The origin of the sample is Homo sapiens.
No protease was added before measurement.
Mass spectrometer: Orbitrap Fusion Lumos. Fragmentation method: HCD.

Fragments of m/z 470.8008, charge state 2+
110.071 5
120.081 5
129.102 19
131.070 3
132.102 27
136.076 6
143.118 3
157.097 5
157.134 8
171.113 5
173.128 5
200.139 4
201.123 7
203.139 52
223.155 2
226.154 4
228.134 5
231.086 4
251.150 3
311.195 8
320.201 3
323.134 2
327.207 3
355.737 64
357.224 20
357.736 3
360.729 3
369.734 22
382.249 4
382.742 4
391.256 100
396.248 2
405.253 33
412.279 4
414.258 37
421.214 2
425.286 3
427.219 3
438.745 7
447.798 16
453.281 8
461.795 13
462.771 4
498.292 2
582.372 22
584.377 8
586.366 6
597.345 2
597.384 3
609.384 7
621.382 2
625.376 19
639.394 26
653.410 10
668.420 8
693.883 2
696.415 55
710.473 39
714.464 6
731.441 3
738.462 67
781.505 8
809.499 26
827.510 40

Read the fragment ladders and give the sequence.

The precursor ion (m/z 470.8008, charge 2+) has a neutral mass of 939.587 Da.

y ladder (C-terminus first), start = water + proton (19.018):
y1 132.102: +113.084 = L/I
y2 203.139: +71.037 = A
y(n) 584.377: +381.238 = a gap (residues unknown)
y(n) 827.510: +243.133 = a gap that fits D + K, or R + S (order open)
Step from the final y ion to the whole peptide (MH+): 113.08 = L/I

b ladder (N-terminus first), start = proton (1.007):
b2 201.123: +200.116 = a gap that fits L/I + S, or T + V (order open)
b3 357.224: +156.101 = R
b5 582.372: +225.148 = a gap that fits K + P (order open)
b6 639.394: +57.022 = G
b7 738.462: +99.068 = V
b8 809.499: +71.037 = A
How far from the last b ion to MH+ minus water? 113.08 = L/I

Given the precursor mass, the b ion at 201.123 and the y ion at 827.510 break bonds that are 87.03 apart: S

Sequence with mass gaps: LSR[gap 225.148]GVAL. Each L may be isoleucine.

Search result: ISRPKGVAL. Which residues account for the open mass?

225.148 Da is PK, whose residues add up to 225.148.
The peptide's calculated mass is 939.587 Da.

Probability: 99%
Ions assigned:
738.462: b7
203.139: y2
827.510: y8
414.258: y8++
405.253: b8++
132.102: y1
639.394: b6
809.499: b8
369.734: b7++
582.372: b5
357.224: b3
129.102: int(GV-CO)
461.795: precursor-H2O++
584.377: y6
311.195: b6-H2O++
781.505: a8
453.281: int(PKGVA)
201.123: b2
171.113: int(VA)
173.128: a2
157.097: int(GV)
228.134: int(GVA)
226.154: int(PK)
143.118: int(VA-CO)
320.201: b6++
360.729: b7-H2O++
396.248: b8-H2O++
621.382: b6-H2O